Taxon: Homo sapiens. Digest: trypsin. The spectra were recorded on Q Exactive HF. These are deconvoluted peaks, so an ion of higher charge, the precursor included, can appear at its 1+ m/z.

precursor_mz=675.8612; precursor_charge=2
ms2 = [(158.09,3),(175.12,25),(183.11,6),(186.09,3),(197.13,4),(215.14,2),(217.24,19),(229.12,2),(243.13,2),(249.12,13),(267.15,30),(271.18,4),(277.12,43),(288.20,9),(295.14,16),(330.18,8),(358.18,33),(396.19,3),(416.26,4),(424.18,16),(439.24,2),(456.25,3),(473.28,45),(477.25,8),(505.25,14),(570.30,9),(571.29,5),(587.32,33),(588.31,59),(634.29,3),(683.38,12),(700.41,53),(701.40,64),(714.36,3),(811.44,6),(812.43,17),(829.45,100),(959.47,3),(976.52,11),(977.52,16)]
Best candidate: QVFFELNGQLR (prob. 99%)
Theoretical neutral mass: 1349.7092 Da | Error: -1.0 ppm | Matched intensity: 72% | From protein: Pyruvate carboxylase, mitochondrial (PC, P11498) | Protein positions: 1075-1085 | Residues whose order the peaks leave open: Q1-F3
Assigned peaks: y1-NH3 = 158.09; y1 = 175.12; int(GQ) = 186.09; int(EL-CO) = 215.14; int(EL) = 243.13; int(FE-CO) = 249.12; int(FF-CO) = 267.15; y2-NH3 = 271.18; int(FE) = 277.12; y2 = 288.20; int(FF) = 295.14; b3-NH3 = 358.18; y3 = 416.26; int(FFE) = 424.18; y4-NH3 = 456.25; y4 = 473.28; b4-NH3 = 505.25; y5-NH3 = 570.30; y5 = 587.32; b5-NH3 = 634.29; y6-NH3 = 683.38; y6 = 700.41; y7-H2O = 811.44; y7-NH3 = 812.43; y7 = 829.45; y8 = 976.52